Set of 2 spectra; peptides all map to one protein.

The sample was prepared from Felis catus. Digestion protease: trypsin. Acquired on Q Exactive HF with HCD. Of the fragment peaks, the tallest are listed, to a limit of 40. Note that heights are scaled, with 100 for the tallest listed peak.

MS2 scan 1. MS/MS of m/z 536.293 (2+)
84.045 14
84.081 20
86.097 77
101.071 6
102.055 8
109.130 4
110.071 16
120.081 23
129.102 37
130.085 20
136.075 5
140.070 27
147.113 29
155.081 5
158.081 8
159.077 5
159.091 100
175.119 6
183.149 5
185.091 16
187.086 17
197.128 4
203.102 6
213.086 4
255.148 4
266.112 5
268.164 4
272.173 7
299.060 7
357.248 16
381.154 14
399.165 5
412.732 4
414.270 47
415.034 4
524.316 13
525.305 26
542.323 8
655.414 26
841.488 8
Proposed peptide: ETWLQGPLK
Conf.: 99%
Identified fragments:
mz,ion
159.091,immonium W
86.097,immonium L/I
414.270,y4
129.102,y1-18
147.113,y1
655.414,y6
525.305,y5-17
84.081,immonium K-17
130.085,y1-17
357.248,y3
84.045,immonium E-18
841.488,y7
102.055,a1
542.323,y5
203.102,a2
101.071,immonium Q
399.165,b3-18
155.081,int. GP
213.086,b2-18
268.164,int. GPL
412.732,y7-17(2+)

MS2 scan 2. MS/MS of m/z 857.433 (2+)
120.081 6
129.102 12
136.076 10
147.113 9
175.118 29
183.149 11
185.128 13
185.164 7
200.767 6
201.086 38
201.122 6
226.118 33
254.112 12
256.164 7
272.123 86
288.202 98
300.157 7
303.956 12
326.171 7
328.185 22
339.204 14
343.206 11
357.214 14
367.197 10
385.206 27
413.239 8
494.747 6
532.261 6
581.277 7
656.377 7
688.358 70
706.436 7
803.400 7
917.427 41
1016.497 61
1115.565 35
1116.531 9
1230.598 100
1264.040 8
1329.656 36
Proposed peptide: EAALVDVVNDGVEDLR
Conf.: 99%
Identified fragments:
mz,ion
1230.598,y11
288.202,y2
272.123,b3
688.358,y6
1016.497,y9
917.427,y8
201.086,b2
1329.656,y12
1115.565,y10
175.118,y1
385.206,b4
328.185,int. LVD
357.214,a4
185.128,int. AL
254.112,b3-18
367.197,b4-18
413.239,int. VDVV
256.164,int. AAL

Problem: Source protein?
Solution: glutathione transferase (GSTP1, A0ABI7Z468).

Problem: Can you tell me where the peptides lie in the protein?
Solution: ETWLQGPLK (265-273), EAALVDVVNDGVEDLR (314-329).

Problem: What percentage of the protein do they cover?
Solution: 25 out of 438 residues (6%).